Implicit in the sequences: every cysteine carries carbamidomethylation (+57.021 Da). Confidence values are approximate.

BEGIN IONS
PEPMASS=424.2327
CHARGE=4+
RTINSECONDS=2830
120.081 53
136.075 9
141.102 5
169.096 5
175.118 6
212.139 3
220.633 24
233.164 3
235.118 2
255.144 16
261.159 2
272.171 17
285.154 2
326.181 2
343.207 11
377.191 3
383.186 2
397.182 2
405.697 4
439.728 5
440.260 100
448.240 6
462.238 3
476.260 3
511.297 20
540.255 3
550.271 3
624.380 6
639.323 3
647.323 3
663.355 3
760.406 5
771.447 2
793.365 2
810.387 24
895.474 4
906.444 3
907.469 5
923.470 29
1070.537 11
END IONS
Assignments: 120.081 -> Imm-F, 136.075 -> Imm-Y, 141.102 -> internal-AP-28, 169.096 -> internal-AP, 175.118 -> y1, 220.633 -> y4^2, 233.164 -> internal-LF-28, 235.118 -> internal-PH, 255.144 -> y2-17, 261.159 -> internal-LF, 272.171 -> y2, 285.154 -> internal-AVN, 326.181 -> y3-17, 343.207 -> y3, 377.191 -> internal-PHAA, 397.182 -> b8-17^2, 405.697 -> b8^2, 440.260 -> y4, 462.238 -> b9^2, 476.260 -> internal-PHAAV, 511.297 -> y5, 540.255 -> b5, 624.380 -> y6, 639.323 -> b6, 760.406 -> b15^2, 771.447 -> y7, 793.365 -> b8-17, 810.387 -> b8, 895.474 -> a9, 906.444 -> b9-17, 923.470 -> b9, 1070.537 -> b10
Sequences that fit:
1. YPHAAVNGLFLAPAPR, probability 99%
Precursor neutral mass: 1692.902 Da

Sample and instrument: The sample is from Homo sapiens. Enzymatic digestion was performed using trypsin. Fragmentation type: HCD.